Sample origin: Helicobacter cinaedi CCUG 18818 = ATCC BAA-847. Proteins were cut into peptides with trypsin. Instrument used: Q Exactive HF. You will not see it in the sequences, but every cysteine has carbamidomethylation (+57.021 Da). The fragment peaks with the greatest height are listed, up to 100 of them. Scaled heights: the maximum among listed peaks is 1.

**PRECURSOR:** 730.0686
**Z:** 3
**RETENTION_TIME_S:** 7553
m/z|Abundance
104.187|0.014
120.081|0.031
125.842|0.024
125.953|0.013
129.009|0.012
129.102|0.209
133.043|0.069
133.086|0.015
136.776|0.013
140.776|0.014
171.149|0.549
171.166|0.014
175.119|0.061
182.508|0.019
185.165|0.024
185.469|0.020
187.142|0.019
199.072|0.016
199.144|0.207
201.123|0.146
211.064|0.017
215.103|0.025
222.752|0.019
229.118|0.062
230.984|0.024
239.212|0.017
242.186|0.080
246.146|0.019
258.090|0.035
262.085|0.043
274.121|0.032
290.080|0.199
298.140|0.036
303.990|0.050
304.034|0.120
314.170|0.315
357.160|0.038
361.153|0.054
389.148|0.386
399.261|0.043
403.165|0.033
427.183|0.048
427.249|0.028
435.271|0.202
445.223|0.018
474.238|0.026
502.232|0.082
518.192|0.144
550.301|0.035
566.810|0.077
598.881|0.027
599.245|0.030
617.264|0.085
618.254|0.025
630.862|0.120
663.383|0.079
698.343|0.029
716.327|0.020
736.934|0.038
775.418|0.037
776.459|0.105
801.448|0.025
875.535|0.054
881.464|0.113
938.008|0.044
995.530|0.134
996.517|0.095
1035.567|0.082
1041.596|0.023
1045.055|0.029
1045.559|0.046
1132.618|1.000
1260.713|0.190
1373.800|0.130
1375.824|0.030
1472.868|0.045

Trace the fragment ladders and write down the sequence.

The precursor at m/z 730.0686 with charge 3+ has a neutral mass of 2187.184 Da.

We read the y series from the C-terminus, starting from water plus a proton (19.018):
y1 175.119: +156.101 = R
y3 435.271: +260.152 = a gap consistent with F + L/I
y4 550.301: +115.030 = D
y5 663.383: +113.082 = L/I
y6 776.459: +113.076 = L/I
y7 875.535: +99.076 = V
y8 1035.567: +160.032 = C(+57.02)
y9 1132.618: +97.051 = P
y10 1260.713: +128.095 = K
y11 1373.800: +113.087 = L/I
y12 1472.868: +99.068 = V
Whole peptide (MH+) minus the last y ion: 715.32 = an unread stretch

b series (read from the N-terminus; start 1.007, a proton):
b2 199.144: +198.137 = maybe V + V
b3 314.170: +115.026 = D
b4 427.249: +113.079 = L/I
b6 716.327: +289.078 = a gap consistent with C(+57.02) + E

The steps fix (198.137 Da)DL(289.078 Da)VLKPCVLLD(260.152 Da)R, where a mass stands for residues that they leave open. Read L as L or I.

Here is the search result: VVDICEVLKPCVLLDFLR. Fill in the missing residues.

VV weighs 198.137, for the gap of 198.137.
C(+57.02)E weighs 289.073, for the gap of 289.078.
FL weighs 260.152, for the gap of 260.152.
The peptide's calculated mass is 2187.180 Da.

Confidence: firm
Identified fragments:
  1132.618 y9
  171.149 a2
  389.148 internal-DIC
  314.170 b3
  199.144 b2
  435.271 y3
  290.080 internal-CE
  1260.713 y10
  201.123 internal-DI-CO
  518.192 internal-DICE
  995.530 y16^2+
  1373.800 y11
  630.862 y10^2+
  881.464 y14^2+
  776.459 y6
  502.232 internal-ICEV
  1035.567 y8
  242.186 internal-LK
  663.383 y5
  566.810 y9^2+
  133.043 imm(C(cam))
  229.118 internal-DI
  175.119 y1
  875.535 y7
  1045.559 y17^2+ 13C
  1472.868 y12
  938.008 y15^2+
  399.261 a4
  262.085 internal-CE-CO
  736.934 y12^2+
  357.160 internal-PCV
  550.301 y4
  258.090 internal-PC
  403.165 internal-ICE
  274.121 internal-IC
  120.081 imm(F)
  1045.055 y17^2+
  698.343 b12-NH3^2+
  427.249 b4
  215.103 internal-VD
  801.448 y13^2+
  716.327 b6